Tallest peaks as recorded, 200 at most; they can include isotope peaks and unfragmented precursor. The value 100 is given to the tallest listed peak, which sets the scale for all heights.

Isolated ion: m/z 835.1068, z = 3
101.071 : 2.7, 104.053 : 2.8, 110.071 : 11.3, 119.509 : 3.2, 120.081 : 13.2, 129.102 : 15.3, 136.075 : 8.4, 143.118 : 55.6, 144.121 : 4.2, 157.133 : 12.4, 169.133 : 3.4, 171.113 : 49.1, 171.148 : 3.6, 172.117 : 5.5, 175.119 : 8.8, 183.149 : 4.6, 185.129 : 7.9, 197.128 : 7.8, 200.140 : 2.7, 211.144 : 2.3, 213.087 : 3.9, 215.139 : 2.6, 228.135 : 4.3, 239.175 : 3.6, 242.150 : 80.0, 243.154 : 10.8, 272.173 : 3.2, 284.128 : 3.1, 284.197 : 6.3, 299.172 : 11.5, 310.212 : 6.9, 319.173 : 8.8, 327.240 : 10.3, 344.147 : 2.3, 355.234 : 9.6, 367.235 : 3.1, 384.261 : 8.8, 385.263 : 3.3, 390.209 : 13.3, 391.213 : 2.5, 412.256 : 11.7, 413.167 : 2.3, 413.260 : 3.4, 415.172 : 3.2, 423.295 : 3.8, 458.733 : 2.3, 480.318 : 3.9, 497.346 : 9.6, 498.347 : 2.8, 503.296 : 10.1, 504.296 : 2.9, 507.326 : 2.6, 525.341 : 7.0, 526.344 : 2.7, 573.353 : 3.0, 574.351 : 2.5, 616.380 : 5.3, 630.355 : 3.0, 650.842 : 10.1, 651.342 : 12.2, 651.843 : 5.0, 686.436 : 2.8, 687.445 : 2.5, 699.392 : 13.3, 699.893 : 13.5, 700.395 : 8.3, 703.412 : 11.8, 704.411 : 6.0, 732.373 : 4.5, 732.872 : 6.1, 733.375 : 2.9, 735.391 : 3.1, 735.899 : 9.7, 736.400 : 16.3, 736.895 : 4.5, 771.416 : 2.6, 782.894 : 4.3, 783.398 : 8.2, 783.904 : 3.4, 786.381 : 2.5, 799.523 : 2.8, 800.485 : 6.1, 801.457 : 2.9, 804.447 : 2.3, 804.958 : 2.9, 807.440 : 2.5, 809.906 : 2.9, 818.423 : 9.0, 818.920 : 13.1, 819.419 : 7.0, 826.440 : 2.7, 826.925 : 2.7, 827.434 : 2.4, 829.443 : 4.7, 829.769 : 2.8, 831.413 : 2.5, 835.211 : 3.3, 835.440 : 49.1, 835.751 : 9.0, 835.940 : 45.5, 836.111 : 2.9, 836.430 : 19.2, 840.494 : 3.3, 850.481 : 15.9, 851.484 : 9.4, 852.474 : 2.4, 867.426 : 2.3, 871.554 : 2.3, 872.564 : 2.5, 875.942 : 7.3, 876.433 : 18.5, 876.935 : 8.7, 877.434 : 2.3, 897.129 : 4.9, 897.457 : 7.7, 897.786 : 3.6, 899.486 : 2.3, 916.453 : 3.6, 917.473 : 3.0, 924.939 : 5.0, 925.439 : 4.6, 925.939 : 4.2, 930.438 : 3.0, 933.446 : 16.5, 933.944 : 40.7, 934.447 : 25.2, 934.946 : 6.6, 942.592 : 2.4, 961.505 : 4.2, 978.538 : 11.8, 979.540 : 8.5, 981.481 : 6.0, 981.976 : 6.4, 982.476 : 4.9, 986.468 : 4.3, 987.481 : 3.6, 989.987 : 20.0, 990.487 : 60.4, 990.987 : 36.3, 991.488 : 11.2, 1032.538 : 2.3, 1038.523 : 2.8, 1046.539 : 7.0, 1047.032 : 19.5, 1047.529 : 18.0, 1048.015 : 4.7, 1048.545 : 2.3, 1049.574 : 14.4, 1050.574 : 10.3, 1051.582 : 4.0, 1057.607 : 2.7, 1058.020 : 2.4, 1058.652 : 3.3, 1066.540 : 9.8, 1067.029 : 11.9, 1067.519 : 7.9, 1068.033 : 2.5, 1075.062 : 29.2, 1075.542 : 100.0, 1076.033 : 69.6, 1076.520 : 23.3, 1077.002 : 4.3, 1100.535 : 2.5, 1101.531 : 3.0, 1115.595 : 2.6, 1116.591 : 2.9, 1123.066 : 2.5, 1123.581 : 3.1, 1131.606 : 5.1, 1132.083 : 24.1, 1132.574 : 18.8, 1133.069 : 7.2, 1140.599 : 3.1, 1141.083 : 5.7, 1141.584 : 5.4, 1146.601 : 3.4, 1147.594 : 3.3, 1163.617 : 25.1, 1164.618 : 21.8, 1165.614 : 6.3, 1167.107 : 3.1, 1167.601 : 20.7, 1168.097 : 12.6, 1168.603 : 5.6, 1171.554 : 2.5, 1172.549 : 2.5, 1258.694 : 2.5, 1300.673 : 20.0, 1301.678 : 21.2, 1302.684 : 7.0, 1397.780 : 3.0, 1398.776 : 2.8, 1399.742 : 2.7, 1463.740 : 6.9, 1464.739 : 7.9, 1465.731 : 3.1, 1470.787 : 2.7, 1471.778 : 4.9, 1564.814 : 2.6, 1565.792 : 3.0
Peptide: GIALGLLDDATYHNAQFSLLAGSR (confidence 99%)
Modified residues: none; Molecular formula: C111H175N31O35; Calculated mass: 2502.2867 Da; Matched intensity: 42%; Backbone bonds with an ion: 20 of 23; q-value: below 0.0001; Protein's organism: Akkermansia muciniphila; Measured neutral mass: 2502.299 Da; Order not shown by the fragments: G1-I2, G22-S23
Fragment ions:
m/z 101.071: imm. Q
m/z 110.071: imm. H
m/z 120.081: imm. F
m/z 136.075: imm. Y
m/z 143.118: a2
m/z 144.121: a2 isotope
m/z 157.133: int IA-CO
m/z 171.113: b2
m/z 172.117: b2 isotope
m/z 175.119: y1
m/z 185.129: int IA
m/z 242.150: b3
m/z 243.154: b3 isotope
m/z 284.197: int LGL
m/z 319.173: y3
m/z 327.240: a4
m/z 344.147: int LDD
m/z 355.234: b4
m/z 384.261: a5
m/z 385.263: a5 isotope
m/z 390.209: y4
m/z 391.213: y4 isotope
m/z 412.256: b5
m/z 413.260: b5 isotope
m/z 415.172: int YHN
m/z 497.346: a6
m/z 498.347: a6 isotope
m/z 503.296: y5
m/z 504.296: y5 isotope
m/z 507.326: b6-H2O
m/z 525.341: b6
m/z 526.344: b6 isotope
m/z 616.380: y6
m/z 650.842: y12++
m/z 651.342: y12++ isotope
m/z 651.843: y12++ 2nd isotope
m/z 703.412: y7
m/z 704.411: y7 isotope
m/z 732.373: y13++
m/z 732.872: y13++ isotope
m/z 733.375: y13++ 2nd isotope
m/z 782.894: y14++
m/z 809.906: y15-NH3++
m/z 818.423: y15++
m/z 818.920: y15++ isotope
m/z 819.419: y15++ 2nd isotope
m/z 850.481: y8
m/z 851.484: y8 isotope
m/z 867.426: y16-NH3++
m/z 924.939: y17-NH3++
m/z 925.439: y17-NH3++ isotope
m/z 925.939: y17-NH3++ 2nd isotope
m/z 933.446: y17++
m/z 961.505: y9-NH3
m/z 978.538: y9
m/z 979.540: y9 isotope
m/z 981.481: y18-NH3++
m/z 981.976: y18-NH3++ isotope
m/z 982.476: y18-NH3++ 2nd isotope
m/z 989.987: y18++
m/z 1032.538: y10-NH3
m/z 1046.539: y19++
m/z 1048.545: b20-H2O++
m/z 1049.574: y10
m/z 1050.574: y10 isotope
m/z 1051.582: y10 2nd isotope
m/z 1123.066: y21-NH3++
m/z 1146.601: y11-NH3
m/z 1147.594: y11-NH3 isotope
m/z 1163.617: y11
m/z 1164.618: y11 isotope
m/z 1165.614: y11 2nd isotope
m/z 1167.107: y22++
m/z 1300.673: y12
m/z 1301.678: y12 isotope
m/z 1302.684: y12 2nd isotope
m/z 1463.740: y13
m/z 1464.739: y13 isotope
m/z 1465.731: y13 2nd isotope

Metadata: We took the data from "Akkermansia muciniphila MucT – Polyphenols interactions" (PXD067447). organism=Akkermansia muciniphila ATCC BAA-835. Sample details: strain: MucT (ATCC BAA-835); material: cells; medium: basal medium; treatment: vehicle control; time: 21 h. Digested with trypsin. Spectra from Orbitrap Exploris 480, fragmentation method HCD.